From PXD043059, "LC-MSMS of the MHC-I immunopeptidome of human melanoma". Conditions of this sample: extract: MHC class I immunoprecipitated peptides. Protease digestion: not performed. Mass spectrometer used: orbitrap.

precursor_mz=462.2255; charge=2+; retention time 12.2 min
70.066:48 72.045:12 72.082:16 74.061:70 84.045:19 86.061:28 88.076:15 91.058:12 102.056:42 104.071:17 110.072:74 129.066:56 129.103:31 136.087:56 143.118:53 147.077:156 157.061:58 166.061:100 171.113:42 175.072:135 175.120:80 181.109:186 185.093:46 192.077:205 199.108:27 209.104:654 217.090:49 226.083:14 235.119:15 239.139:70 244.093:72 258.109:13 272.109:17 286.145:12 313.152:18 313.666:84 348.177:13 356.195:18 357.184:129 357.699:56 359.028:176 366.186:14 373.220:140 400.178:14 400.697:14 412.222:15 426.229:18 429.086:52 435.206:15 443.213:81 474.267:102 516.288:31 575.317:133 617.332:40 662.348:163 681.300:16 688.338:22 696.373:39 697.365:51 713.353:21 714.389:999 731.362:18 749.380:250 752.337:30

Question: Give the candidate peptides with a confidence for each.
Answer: SSSSTTPTR, probability 99%

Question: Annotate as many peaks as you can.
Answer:
immonium P	70.066
immonium T	74.061
a2	147.077
b2-H2O	157.061
b2	175.072
y1	175.120
b3-H2O	244.093
y3-NH3	356.195
y7-H2O^2	366.186
y3	373.220
y4	474.267
y5	575.317
y6	662.348
y7-H2O	731.362
y7	749.380